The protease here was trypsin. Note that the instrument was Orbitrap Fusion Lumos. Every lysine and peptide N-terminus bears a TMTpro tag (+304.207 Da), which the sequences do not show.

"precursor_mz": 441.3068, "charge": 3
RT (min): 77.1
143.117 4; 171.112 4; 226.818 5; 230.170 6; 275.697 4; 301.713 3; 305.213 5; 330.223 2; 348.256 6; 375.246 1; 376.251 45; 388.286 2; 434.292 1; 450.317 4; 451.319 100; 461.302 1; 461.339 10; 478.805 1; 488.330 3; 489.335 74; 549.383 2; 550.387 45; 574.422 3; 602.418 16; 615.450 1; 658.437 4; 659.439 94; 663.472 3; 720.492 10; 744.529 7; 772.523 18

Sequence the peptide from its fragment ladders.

The precursor ion (m/z 441.3068, charge 3+) has a neutral mass of 1320.899 Da.

The y ladder begins at 19.018 (water plus a proton) and is read from the C-terminus:
y1 451.319: +432.301 = K(+304.21)
y2 550.387: +99.068 = V
y3 663.472: +113.085 = L/I
y4 720.492: +57.020 = G
MH+ - last y ion: 601.41 = a gap, not read here

With a proton (1.007) as the starting point, the b ladder from the N-terminus reads:
b1 376.251: +375.244 = A with the terminal +304.21
b2 489.335: +113.084 = L/I
b3 602.418: +113.083 = L/I
b4 659.439: +57.021 = G
b5 772.523: +113.084 = L/I
MH+ - H2O - last b ion: 531.37 = a gap that could be K(+304.21) + V

The peptide matched here is AIIGLVK; its mass is calculated as 1320.899 Da. Telling L from I takes more than these masses.

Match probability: 99%
Ion assignments:
- IG-CO internal, 143.117
- IG internal, 171.112
- y2++, 275.697
- cleaved tag, 305.213
- a1, 348.256
- b1, 376.251
- y1-NH3, 434.292
- y1, 451.319
- a2, 461.339
- b2, 489.335
- y2, 550.387
- a3, 574.422
- b3, 602.418
- b4, 659.439
- y3, 663.472
- y4, 720.492
- a5, 744.529
- b5, 772.523